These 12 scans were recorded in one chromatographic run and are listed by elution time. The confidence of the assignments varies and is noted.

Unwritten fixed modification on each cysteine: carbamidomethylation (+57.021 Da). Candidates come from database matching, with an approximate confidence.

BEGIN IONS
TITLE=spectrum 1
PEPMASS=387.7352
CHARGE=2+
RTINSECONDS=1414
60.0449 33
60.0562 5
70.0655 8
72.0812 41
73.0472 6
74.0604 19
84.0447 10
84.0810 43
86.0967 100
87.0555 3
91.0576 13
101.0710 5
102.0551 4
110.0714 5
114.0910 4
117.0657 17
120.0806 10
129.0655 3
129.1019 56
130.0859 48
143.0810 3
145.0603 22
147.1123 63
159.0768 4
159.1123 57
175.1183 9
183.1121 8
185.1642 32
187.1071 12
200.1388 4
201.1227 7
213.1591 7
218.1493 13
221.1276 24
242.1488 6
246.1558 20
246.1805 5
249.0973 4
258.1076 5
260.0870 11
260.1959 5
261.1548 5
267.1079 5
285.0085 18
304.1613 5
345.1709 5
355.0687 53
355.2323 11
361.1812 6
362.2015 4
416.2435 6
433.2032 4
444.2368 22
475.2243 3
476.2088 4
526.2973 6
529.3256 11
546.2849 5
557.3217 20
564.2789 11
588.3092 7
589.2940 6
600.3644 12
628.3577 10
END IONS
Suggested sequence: RGMVLAK
P(correct): 0.45
Alternatives: none of these [0.55]
Peak annotations: y1 = 147.11, y2 = 218.15, b3 = 345.17, b4 = 444.24, b5 = 557.32, b6 = 628.36, y1-H2O = 129.10, y1-NH3 = 130.09, y2-H2O = 200.14, y2-NH3 = 201.12, a4 = 416.24, a5 = 529.33, a6 = 600.36, Imm-V = 72.08, Imm-K-NH3 = 84.08, Imm-L/I = 86.10

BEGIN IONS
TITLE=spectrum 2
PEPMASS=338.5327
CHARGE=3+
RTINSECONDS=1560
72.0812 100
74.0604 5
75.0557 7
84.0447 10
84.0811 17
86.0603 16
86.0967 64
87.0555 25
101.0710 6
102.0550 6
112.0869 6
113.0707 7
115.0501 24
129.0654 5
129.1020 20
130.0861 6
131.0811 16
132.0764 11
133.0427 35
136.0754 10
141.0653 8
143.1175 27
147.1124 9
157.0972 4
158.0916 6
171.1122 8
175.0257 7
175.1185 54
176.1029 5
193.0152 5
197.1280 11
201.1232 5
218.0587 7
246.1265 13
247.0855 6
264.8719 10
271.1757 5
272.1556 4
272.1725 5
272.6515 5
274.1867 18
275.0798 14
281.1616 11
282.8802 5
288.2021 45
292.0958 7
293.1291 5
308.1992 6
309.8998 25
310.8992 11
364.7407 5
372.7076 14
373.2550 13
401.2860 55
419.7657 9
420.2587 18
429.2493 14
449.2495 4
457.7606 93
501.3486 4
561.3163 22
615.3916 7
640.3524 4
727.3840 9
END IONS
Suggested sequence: VGLSTQRPR
P(correct): 0.85
Alternatives: none of these [0.15]
Peak annotations: y1 = 175.12, y2 = 272.17, y6^2 = 372.71, y7^2 = 429.25, y8^2 = 457.76, b2 = 157.10, y1-NH3 = 158.09, y5-NH3 = 640.35, y6-NH3 = 727.38, y8-NH3^2 = 449.25, a2 = 129.10, Imm-V = 72.08, Imm-T = 74.06, Imm-Q-NH3 = 84.04, Imm-L/I = 86.10, Imm-Q = 101.07, Imm-R-NH3 = 112.09

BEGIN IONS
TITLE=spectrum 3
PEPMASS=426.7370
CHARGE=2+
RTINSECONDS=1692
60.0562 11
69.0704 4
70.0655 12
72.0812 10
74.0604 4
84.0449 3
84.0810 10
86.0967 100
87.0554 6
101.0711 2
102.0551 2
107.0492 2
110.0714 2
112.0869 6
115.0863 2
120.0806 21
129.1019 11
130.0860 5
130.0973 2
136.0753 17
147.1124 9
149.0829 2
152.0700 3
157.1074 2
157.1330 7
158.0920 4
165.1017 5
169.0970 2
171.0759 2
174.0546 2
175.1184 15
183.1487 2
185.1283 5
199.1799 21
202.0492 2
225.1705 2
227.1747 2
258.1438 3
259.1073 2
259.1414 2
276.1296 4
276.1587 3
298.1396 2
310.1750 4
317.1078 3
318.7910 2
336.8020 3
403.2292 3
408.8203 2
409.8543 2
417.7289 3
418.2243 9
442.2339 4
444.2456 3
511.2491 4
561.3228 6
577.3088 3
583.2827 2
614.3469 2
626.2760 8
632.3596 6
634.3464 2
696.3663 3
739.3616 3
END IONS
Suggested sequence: unassigned

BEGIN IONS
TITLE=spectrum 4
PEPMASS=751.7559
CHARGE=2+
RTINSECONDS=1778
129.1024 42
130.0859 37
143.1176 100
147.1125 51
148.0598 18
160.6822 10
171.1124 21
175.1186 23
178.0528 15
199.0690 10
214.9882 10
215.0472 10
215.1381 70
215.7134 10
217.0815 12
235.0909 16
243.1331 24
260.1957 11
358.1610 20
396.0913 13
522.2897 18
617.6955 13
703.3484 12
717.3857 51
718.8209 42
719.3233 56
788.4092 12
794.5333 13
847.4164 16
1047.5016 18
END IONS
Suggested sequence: no confident match

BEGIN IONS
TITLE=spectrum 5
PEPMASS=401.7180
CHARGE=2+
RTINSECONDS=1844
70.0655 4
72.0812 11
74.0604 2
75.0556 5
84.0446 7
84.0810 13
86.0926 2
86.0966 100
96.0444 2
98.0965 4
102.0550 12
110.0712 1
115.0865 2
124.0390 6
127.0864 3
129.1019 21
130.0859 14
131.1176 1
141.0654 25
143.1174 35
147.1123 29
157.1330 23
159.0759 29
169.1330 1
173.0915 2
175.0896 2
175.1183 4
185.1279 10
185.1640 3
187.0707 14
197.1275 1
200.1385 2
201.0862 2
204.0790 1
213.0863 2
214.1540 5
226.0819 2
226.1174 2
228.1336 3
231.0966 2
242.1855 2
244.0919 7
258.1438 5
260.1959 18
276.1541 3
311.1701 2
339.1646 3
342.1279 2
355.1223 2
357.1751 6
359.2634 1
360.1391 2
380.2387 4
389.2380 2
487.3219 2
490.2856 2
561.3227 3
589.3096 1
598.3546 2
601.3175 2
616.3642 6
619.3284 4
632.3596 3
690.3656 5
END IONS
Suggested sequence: GEENIIK
P(correct): 0.20
Alternatives: GEENLIK [0.20]; none of these [0.60]
Peak annotations, assuming the first: y1 = 147.11, y2 = 260.20, y4 = 487.32, y5 = 616.36, b2 = 187.07, y1-H2O = 129.10, y1-NH3 = 130.09, y2-H2O = 242.19, y5-H2O = 598.35, a2 = 159.08, NI-CO internal = 200.14, EN-H2O internal = 226.08, NI internal = 228.13, EN internal = 244.09, ENI-H2O internal = 339.16, ENI internal = 357.18, Imm-E-H2O = 84.04, Imm-K-NH3 = 84.08, Imm-L/I = 86.10, Imm-E = 102.06

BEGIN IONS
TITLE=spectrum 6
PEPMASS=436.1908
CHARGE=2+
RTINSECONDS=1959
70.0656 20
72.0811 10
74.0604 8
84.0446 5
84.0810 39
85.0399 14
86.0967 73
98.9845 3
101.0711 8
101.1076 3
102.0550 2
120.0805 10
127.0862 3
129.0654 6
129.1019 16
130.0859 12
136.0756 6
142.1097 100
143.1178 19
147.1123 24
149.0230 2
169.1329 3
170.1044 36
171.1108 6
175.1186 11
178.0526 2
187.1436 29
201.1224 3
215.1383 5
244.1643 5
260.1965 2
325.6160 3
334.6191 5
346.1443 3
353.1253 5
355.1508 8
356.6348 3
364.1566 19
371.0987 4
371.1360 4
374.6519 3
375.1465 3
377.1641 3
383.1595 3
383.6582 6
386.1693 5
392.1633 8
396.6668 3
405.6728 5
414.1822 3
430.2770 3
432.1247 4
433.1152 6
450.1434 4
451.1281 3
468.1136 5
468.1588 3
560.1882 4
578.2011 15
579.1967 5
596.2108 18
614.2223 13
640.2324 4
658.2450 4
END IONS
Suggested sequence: no peptide assigned

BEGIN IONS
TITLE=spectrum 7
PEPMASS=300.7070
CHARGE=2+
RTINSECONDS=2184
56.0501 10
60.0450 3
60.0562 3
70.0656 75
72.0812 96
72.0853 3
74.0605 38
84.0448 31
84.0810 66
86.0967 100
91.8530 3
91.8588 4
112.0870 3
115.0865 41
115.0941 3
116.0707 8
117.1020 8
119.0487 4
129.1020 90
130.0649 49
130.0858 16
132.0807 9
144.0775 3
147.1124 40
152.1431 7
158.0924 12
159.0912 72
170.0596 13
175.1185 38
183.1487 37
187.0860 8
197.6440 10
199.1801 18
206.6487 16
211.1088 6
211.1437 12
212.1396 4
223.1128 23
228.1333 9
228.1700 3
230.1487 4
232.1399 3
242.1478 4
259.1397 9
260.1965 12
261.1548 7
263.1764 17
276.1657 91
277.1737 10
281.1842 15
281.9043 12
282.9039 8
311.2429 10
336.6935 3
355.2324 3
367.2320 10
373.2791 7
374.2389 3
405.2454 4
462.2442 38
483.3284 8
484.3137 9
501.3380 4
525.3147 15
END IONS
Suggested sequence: unassigned

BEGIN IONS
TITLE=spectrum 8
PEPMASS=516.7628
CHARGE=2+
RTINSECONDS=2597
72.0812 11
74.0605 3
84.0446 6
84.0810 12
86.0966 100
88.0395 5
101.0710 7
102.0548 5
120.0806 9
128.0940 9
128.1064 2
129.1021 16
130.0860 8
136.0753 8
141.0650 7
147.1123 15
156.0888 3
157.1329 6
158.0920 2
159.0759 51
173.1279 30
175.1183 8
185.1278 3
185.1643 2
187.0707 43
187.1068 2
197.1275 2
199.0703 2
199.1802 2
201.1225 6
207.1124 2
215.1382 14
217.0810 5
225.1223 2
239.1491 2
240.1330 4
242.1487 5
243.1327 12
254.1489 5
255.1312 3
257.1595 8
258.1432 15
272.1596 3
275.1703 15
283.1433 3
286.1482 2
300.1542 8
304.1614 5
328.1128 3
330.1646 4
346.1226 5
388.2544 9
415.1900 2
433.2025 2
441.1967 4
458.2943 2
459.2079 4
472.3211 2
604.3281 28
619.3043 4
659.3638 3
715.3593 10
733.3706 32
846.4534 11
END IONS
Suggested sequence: DALESEIQK
P(correct): 0.90
Alternatives: none in contention
Peak annotations: y1 = 147.11, y2 = 275.17, y3 = 388.25, y5 = 604.33, y6 = 733.37, y7 = 846.45, b2 = 187.07, b3 = 300.15, y1-H2O = 129.10, y1-NH3 = 130.09, y2-H2O = 257.16, y2-NH3 = 258.14, y6-H2O = 715.36, a1 = 88.04, a2 = 159.08, a3 = 272.16, AL-CO internal = 157.13, AL internal = 185.13, ES-H2O internal = 199.07, LE-CO internal = 215.14, ES internal = 217.08, LE-H2O internal = 225.12, IQ internal = 242.15, LE internal = 243.13, ESE-H2O internal = 328.11, LES internal = 330.16, ESE internal = 346.12, LESE internal = 459.21, Imm-E-H2O = 84.04, Imm-K-NH3 = 84.08, Imm-L/I = 86.10, Imm-Q = 101.07, Imm-E = 102.05

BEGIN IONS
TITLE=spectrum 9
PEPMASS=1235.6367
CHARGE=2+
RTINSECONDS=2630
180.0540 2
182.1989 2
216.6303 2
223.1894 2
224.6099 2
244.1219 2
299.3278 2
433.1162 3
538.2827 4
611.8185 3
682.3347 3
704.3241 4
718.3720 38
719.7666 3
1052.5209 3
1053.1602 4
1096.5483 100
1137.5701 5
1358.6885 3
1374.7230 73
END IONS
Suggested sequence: none found

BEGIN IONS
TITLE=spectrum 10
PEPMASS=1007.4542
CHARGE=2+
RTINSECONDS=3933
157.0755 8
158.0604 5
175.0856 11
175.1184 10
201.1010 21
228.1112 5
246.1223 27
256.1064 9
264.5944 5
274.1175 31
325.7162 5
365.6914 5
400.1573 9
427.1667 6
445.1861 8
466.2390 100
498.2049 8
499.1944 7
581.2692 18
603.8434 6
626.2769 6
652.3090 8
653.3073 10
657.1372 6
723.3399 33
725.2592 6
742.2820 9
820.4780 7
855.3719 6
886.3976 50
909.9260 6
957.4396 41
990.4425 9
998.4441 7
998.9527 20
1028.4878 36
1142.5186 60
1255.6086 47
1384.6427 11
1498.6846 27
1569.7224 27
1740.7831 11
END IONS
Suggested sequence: no confident match

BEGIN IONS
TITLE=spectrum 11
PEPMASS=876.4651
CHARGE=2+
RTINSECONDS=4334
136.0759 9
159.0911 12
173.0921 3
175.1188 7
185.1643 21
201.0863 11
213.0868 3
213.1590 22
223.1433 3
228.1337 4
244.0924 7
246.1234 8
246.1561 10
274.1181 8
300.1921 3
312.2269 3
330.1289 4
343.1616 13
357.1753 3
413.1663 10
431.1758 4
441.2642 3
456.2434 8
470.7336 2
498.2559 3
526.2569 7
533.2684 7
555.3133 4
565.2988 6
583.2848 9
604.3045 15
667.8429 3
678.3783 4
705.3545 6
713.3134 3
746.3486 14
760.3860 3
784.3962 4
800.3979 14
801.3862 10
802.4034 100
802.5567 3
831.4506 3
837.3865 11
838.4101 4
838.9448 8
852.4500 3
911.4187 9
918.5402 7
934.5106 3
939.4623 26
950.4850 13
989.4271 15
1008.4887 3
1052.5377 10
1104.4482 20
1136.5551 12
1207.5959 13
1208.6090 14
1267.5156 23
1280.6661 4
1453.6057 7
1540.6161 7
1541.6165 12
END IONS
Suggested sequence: no reliable match
Some peaks fit a peptide that may have been co-isolated: AEETIAWLDSNTTATK, charge 2, m/z 875.92; its peaks: b2 = 201.09, b3 = 330.13, b4 = 431.18, y9 = 950.49, y10 = 1136.56, y11 = 1207.60

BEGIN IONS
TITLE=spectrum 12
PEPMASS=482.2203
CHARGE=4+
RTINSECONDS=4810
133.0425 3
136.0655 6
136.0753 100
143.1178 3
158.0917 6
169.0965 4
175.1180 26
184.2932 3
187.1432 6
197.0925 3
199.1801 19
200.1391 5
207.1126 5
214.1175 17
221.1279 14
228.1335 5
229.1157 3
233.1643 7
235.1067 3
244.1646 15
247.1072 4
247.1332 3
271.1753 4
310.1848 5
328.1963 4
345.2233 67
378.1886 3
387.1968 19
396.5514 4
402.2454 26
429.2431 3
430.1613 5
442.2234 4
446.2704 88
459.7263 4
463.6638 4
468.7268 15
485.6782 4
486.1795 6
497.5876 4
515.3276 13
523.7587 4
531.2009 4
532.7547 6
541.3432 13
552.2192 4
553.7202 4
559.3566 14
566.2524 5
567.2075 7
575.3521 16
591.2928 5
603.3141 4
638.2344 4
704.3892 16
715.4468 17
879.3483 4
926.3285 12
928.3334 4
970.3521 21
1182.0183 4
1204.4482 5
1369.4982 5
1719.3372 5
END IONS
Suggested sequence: not identified

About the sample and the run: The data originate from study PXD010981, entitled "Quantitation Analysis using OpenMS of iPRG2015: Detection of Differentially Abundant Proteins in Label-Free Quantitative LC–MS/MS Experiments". Organism(s): Saccharomyces cerevisiae. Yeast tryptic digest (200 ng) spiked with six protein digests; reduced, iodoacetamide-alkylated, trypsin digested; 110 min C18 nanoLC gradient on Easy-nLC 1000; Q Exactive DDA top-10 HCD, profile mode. Sample details: strain: S288c (ATCC 204508); material: tryptic digest of whole cells with spiked-in protein digests; spike-in mixture: sample 1. Digest: trypsin. Instrument: Q Exactive (fragmentation by HCD).